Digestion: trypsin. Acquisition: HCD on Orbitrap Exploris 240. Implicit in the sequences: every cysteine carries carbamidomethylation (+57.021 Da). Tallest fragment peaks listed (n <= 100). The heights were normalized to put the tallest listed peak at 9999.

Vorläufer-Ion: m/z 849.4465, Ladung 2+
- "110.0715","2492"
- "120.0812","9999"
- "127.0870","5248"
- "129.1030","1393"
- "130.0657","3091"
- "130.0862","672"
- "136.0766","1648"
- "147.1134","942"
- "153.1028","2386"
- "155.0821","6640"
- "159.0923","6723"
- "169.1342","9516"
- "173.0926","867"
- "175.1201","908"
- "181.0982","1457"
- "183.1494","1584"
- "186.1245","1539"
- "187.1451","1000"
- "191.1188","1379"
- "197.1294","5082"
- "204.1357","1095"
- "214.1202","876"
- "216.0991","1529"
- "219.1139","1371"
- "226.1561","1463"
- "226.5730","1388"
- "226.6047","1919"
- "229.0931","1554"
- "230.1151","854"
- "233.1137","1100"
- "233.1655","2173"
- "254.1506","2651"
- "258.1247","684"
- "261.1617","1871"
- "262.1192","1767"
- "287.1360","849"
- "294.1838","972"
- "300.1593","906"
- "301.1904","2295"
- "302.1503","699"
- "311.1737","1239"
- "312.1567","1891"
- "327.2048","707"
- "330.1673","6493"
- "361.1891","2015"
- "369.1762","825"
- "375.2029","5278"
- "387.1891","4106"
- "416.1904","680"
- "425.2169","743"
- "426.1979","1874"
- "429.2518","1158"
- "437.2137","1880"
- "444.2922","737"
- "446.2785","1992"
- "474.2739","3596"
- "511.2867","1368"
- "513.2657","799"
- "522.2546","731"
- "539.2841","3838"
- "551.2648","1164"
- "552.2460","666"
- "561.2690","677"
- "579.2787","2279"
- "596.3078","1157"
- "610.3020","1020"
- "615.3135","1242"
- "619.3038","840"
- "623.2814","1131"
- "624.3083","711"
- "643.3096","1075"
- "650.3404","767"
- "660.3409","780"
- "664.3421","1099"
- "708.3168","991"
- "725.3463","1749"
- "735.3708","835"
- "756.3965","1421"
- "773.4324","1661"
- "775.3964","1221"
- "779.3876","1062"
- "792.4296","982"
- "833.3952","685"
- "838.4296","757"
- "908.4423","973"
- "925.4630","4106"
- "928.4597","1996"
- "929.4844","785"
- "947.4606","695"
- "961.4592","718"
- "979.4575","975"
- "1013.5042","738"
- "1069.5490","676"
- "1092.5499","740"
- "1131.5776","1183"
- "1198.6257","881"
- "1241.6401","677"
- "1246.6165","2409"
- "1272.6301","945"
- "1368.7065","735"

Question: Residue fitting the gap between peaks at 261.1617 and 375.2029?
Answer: The gap is 114.0412, which matches asparagine (N), residue mass 114.0429.

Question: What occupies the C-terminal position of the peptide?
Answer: Aspartate (D).

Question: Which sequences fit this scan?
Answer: IFNVLGEPVDNLGPVD
Posterior probability: 99%
Not ruled out: none in contention

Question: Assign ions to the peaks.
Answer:
ion	m/z
y2	233.1137
y3	330.1673
y4	387.1891
y9	925.4630
b2	261.1617
b3	375.2029
b4	474.2739
b7	773.4324
b11	1198.6257
b13	1368.7065
y3-H2O	312.1567
y4-H2O	369.1762
y6-H2O	596.3078
y9-NH3	908.4423
b7-NH3	756.3965
a2	233.1655
a4	446.2785
internal-GPV	254.1506
internal-LGE	300.1593
internal-NVL	327.2048
internal-FNV	361.1891
internal-PVDN	426.1979
internal-PVDNL	539.2841
imm F	120.0812

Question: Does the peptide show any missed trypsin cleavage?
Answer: There are none.

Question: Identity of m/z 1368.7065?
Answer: That's b13 at m/z 1368.7065, in other words the first 13 residues (IFNVLGEPVDNLG), charge 1+.

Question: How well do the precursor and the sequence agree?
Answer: theoretical_mz=849.4409; error=+6.6 ppm.